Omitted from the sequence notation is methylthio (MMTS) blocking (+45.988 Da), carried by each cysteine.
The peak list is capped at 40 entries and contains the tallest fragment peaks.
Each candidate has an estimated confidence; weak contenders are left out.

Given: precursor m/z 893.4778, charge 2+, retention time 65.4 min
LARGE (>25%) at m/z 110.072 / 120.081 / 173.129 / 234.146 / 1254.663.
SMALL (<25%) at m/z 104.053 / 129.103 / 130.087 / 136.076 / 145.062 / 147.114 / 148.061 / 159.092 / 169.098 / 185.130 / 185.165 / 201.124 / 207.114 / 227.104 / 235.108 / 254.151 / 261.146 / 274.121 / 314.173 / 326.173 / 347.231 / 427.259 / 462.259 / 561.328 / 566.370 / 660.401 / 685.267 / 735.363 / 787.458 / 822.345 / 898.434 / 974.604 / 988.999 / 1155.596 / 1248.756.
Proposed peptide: LAELIEQDKDVIASIE
P(correct): 0.90
Other possibilities: nothing close
Modified residues: none
Chemical formula: C78H132N18O29
Calculated monoisotopic mass: 1784.9408 Da
Precursor mass error: +0.2 ppm
Explained intensity: 19%
Backbone bonds with an ion: 7 of 15
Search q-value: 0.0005
From protein: Potassium-activated aldehyde dehydrogenase, mitochondrial (ALD4, P46367)
Order taken from the database: L1-A2, I5-D10, I12-S14
Peak assignments:
1254.663,b11
314.173,b3
1155.596,b10
427.259,b4
261.146,y2
185.130,b2
148.061,y1

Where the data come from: Sample origin: Saccharomyces cerevisiae. The sample: material: mitochondria; method: Orbitrap Exploris 480, DDA positive mode. The digesting enzyme was trypsin.